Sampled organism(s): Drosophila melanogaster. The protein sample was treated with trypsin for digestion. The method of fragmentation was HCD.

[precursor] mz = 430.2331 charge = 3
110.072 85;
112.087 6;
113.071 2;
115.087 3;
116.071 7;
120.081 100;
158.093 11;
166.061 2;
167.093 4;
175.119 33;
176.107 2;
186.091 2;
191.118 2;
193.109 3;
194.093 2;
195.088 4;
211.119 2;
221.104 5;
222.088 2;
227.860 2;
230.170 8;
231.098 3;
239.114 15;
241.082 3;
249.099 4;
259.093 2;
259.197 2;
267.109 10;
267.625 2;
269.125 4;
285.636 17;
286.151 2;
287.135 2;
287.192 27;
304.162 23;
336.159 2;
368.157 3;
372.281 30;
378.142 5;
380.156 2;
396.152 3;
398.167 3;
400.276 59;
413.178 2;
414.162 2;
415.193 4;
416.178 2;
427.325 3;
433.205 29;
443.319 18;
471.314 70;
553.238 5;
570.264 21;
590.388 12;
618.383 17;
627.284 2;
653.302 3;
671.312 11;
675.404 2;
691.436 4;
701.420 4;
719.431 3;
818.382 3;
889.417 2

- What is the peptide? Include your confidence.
  [TMT6plex]-GLAFTHEER (confidence 99%)

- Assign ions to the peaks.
  imm H 110.072 | imm R-NH3 112.087 | imm F 120.081 | y1-NH3 158.093 | y1 175.119 | int TH-CO 211.119 | int TH-H2O 221.104 | intact tag 230.170 | int EE-CO 231.098 | int TH 239.114 | int EE-H2O 241.082 | int HE-H2O 249.099 | int EE 259.093 | a1 259.197 | int HE 267.109 | y4^2 285.636 | y2-H2O 286.151 | y2-NH3 287.135 | b1 287.192 | y2 304.162 | y5^2 336.159 | int THE 368.157 | a2 372.281 | int HEE-H2O 378.142 | int HEE 396.152 | b2 400.276 | y3-H2O 415.193 | y3-NH3 416.178 | y3 433.205 | a3 443.319 | b3 471.314 | y4-NH3 553.238 | y4 570.264 | a4 590.388 | b4 618.383 | y5-H2O 653.302 | y5 671.312 | a5 691.436 | b5-H2O 701.420 | b5 719.431 | y6 818.382 | y7 889.417

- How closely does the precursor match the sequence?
  Calculated m/z: 430.2331; error: 0.0 ppm.

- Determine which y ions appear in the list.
  y1, y2, y3, y4, y5, y6 and y7.

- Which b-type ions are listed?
  b1, b2, b3, b4 and b5.

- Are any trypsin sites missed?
  Zero.